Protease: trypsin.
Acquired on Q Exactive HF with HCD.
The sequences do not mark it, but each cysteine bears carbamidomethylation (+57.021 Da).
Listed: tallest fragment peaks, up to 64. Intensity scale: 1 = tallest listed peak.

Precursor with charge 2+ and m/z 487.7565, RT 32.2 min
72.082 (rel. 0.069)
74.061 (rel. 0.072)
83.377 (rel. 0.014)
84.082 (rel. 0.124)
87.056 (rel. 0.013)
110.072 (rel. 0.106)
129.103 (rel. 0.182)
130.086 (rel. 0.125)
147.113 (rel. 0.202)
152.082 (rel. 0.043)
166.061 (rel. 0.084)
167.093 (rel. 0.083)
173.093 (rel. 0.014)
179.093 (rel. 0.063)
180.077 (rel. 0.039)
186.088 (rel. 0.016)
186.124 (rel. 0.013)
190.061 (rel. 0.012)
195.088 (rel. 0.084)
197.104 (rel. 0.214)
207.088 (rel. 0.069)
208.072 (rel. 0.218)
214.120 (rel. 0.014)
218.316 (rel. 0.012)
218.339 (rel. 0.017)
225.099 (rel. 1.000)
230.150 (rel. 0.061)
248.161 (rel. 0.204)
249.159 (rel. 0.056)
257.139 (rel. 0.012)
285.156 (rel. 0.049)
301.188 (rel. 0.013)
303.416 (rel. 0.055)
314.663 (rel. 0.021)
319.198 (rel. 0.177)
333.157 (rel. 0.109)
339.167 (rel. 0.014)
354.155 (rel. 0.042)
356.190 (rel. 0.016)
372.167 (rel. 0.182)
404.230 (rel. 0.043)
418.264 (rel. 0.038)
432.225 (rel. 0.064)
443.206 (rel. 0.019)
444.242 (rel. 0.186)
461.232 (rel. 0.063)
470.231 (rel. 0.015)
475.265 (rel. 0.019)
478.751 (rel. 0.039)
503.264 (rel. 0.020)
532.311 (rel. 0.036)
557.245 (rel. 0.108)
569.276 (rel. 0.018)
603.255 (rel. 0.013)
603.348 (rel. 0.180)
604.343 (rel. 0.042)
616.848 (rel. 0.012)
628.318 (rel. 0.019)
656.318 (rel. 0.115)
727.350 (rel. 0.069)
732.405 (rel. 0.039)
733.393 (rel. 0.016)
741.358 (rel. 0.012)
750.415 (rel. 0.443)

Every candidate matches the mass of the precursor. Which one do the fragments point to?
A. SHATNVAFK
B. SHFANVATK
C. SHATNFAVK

SHFANVATK, option B. For the b and y ions, the match counts are 4 for A, 14 for B and 4 for C.

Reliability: high, 99%
Annotation: 72.08: imm(V); 74.06: imm(T); 84.08: imm(K-NH3); 87.06: imm(N); 110.07: imm(H); 129.10: y1-H2O; 130.09: y1-NH3; 147.11: y1; 173.09: AT internal; 186.09: AN internal; 186.12: NV-CO internal; 197.10: a2; 207.09: b2-H2O; 214.12: NV internal; 225.10: b2; 230.15: y2-H2O; 248.16: y2; 285.16: ANV internal; 301.19: y3-H2O; 319.20: y3; 333.16: FAN internal; 354.16: b3-H2O; 372.17: b3; 418.26: y4; 432.23: FANV internal; 443.21: b4; 444.24: y8++; 478.75: precursor-H2O++; 532.31: y5; 557.25: b5; 603.35: y6; 628.32: a6; 656.32: b6; 727.35: b7; 732.41: y7-H2O; 733.39: y7-NH3; 750.42: y7